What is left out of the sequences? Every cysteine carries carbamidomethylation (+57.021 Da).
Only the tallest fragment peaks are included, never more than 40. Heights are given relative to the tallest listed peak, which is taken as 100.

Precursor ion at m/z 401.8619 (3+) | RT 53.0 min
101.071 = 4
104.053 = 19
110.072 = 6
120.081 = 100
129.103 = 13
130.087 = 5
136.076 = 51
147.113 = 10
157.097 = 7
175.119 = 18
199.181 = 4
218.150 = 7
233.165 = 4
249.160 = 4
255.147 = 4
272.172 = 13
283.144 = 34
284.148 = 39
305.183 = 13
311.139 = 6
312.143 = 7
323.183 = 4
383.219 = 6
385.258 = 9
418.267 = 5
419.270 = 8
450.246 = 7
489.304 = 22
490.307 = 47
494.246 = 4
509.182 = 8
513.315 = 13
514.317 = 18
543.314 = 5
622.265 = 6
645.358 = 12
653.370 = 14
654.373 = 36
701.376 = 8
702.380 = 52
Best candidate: no peptide assigned

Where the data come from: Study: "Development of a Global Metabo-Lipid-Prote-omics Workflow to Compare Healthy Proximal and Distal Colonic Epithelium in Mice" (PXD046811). Origin (species): Mus musculus. Experimental condition: genotype: wild type; health: healthy. Cleaved with trypsin. Mass spectrometer: Q Exactive HF-X. Fragmentation method: HCD.